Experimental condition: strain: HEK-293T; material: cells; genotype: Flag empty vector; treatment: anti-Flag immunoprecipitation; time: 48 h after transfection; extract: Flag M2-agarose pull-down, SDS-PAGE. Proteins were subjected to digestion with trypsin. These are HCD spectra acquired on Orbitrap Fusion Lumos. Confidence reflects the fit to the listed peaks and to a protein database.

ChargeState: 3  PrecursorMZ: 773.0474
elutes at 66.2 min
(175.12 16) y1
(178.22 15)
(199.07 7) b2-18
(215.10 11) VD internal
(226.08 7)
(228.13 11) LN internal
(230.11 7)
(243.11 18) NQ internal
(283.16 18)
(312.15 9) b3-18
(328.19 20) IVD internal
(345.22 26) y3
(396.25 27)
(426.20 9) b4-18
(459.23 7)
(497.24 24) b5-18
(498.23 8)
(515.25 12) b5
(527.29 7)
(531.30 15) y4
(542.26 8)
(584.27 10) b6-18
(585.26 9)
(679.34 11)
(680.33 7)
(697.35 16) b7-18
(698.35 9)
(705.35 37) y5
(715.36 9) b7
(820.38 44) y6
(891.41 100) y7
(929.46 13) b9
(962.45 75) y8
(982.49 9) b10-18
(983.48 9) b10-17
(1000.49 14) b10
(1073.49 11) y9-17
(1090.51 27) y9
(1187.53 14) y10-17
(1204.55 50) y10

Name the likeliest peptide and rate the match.
1) ESLNASIVDAINQAADC[+71.0371]WGIR (probable, 90%)